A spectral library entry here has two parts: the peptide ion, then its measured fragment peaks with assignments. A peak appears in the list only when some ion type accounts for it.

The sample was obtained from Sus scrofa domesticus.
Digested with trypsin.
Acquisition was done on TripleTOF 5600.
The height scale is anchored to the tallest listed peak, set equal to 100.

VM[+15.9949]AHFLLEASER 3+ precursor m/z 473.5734
<pre>
m/z 110.073 intensidad 12.19 <Imm-H>
m/z 120.082 intensidad 35.99 <Imm-F>
m/z 175.116 intensidad 12.19 <y(1)+>
m/z 391.195 intensidad 44.12 <y(3)+>
m/z 462.227 intensidad 80.03 <y(4)+>
m/z 573.257 intensidad 16.25 <y(5)-H2O+>
m/z 586.795 intensidad 16.25 <y(10)++>
m/z 591.273 intensidad 100.00 <y(5)+>
m/z 602.270 intensidad 38.31 <b(5)+>
m/z 651.361 intensidad 24.55 <b(6)-CH4SO+>
m/z 704.360 intensidad 59.77 <y(6)+>
m/z 715.363 intensidad 76.27 <b(6)+>
m/z 817.441 intensidad 28.47 <y(7)+>
m/z 964.512 intensidad 16.25 <y(8)+>
m/z 1418.715 intensidad 38.87 <precursor+>
</pre>
Reliability: confident

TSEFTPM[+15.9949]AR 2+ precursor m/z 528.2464
<pre>
m/z 161.091 intensidad 24.13 <a(2)+>
m/z 189.087 intensidad 14.48 <b(2)+>
m/z 300.116 intensidad 38.62 <b(3)-H2O+>
m/z 318.129 intensidad 19.31 <b(3)+>
m/z 437.204 intensidad 19.31 <a(4)+>
m/z 465.196 intensidad 33.79 <b(4)+>
m/z 490.242 intensidad 100.00 <y(4)+>
m/z 519.246 intensidad 19.31 <precursor-H2O++>
m/z 548.230 intensidad 19.59 <b(5)-H2O+>
m/z 566.255 intensidad 19.31 <b(5)+>
m/z 591.296 intensidad 38.65 <y(5)+>
m/z 674.361 intensidad 24.13 <y(6)-CH4SO+>
m/z 738.362 intensidad 90.33 <y(6)+>
m/z 803.406 intensidad 47.58 <y(7)-CH4SO+>
m/z 867.394 intensidad 56.84 <y(7)+>
m/z 954.430 intensidad 24.13 <y(8)+>
</pre>
Reliability: confident

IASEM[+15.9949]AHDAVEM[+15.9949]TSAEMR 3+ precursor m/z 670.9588
<pre>
m/z 157.132 intensidad 27.66 <a(2)+>
m/z 185.129 intensidad 21.46 <b(2)+>
m/z 306.159 intensidad 40.65 <y(2)+>
m/z 435.202 intensidad 21.03 <y(3)+>
m/z 471.701 intensidad 15.03 <b(9)++>
m/z 506.240 intensidad 37.52 <y(4)+>
m/z 593.277 intensidad 54.25 <y(5)+>
m/z 694.322 intensidad 74.61 <y(6)+>
m/z 777.355 intensidad 37.77 <y(7)-CH4SO+>
m/z 841.349 intensidad 44.46 <y(7)+>
m/z 870.351 intensidad 18.36 <y(15)++>
m/z 904.861 intensidad 21.23 <y(16)-H2O++>
m/z 906.403 intensidad 44.48 <y(8)-CH4SO+>
m/z 942.402 intensidad 34.89 <b(9)+>
m/z 949.396 intensidad 76.56 <y(17)++>
m/z 952.388 intensidad 15.03 <y(8)-H2O+>
m/z 970.394 intensidad 54.00 <y(8)+>
m/z 1005.462 intensidad 18.21 <y(9)-CH4SO+>
m/z 1041.469 intensidad 41.36 <b(10)+>
m/z 1140.510 intensidad 21.42 <y(10)+>
m/z 1170.502 intensidad 20.48 <b(11)+>
m/z 1255.521 intensidad 21.96 <y(11)+>
m/z 1328.588 intensidad 21.70 <y(12)-CH4SO+>
m/z 1762.741 intensidad 31.71 <y(16)-CH4SO+>
m/z 1826.753 intensidad 100.00 <y(16)+>
</pre>
Reliability: confident

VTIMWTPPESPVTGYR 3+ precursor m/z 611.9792
<pre>
m/z 195.111 intensidad 6.14 <int PP>
m/z 201.123 intensidad 6.40 <b(2)+>
m/z 227.104 intensidad 5.71 <int PE>
m/z 290.134 intensidad 6.98 <int MW-CO>
m/z 296.196 intensidad 20.18 <b(3)-H2O+>
m/z 314.133 intensidad 8.80 <int PES>
m/z 314.209 intensidad 10.85 <b(3)+>
m/z 318.125 intensidad 7.27 <int MW>
m/z 324.157 intensidad 18.55 <int PPE>
m/z 346.690 intensidad 19.51 <y(6)++>
m/z 395.202 intensidad 12.84 <y(3)+>
m/z 411.188 intensidad 18.70 <int PPES>
m/z 425.202 intensidad 6.19 <int TPPE>
m/z 445.245 intensidad 9.09 <b(4)+>
m/z 496.251 intensidad 55.52 <y(4)+>
m/z 503.253 intensidad 14.21 <y(9)++>
m/z 532.254 intensidad 7.25 <int TIMW>
m/z 595.317 intensidad 26.00 <y(5)+>
m/z 602.299 intensidad 7.92 <y(11)++>
m/z 631.325 intensidad 11.96 <b(5)+>
m/z 692.372 intensidad 100.00 <y(6)+>
m/z 714.362 intensidad 17.10 <b(6)-H2O+>
m/z 732.378 intensidad 16.88 <b(6)+>
m/z 761.390 intensidad 8.62 <y(7)-H2O+>
m/z 779.401 intensidad 51.81 <y(7)+>
m/z 908.451 intensidad 27.91 <y(8)+>
m/z 1005.498 intensidad 73.54 <y(9)+>
m/z 1084.545 intensidad 11.85 <y(10)-H2O+>
m/z 1102.554 intensidad 82.91 <y(10)+>
m/z 1124.557 intensidad 6.87 <b(10)-H2O+>
</pre>
Reliability: confident

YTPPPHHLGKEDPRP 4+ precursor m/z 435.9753
<pre>
m/z 136.074 intensidad 13.40 <Imm-Y>
m/z 171.112 intensidad 6.19 <int LG>
m/z 195.113 intensidad 3.61 <int PP>
m/z 237.121 intensidad 33.91 <a(2)+>
m/z 254.163 intensidad 6.19 <y(2)-H2O+>
m/z 265.121 intensidad 26.22 <b(2)+>
m/z 272.172 intensidad 10.40 <y(2)+>
m/z 350.192 intensidad 5.15 <y(9)+++>
m/z 369.226 intensidad 100.00 <y(3)+>
m/z 369.948 intensidad 15.98 <y(13)++++>
m/z 429.226 intensidad 10.40 <int PPPH>
m/z 458.232 intensidad 6.19 <b(12)+++>
m/z 641.837 intensidad 4.64 <y(11)++>
m/z 798.406 intensidad 8.04 <y(7)+>
m/z 1048.557 intensidad 6.70 <y(9)+>
m/z 1379.716 intensidad 13.46 <y(12)+>
m/z 1476.781 intensidad 48.51 <y(13)+>
m/z 1740.897 intensidad 20.64 <precursor+>
</pre>
Reliability: confident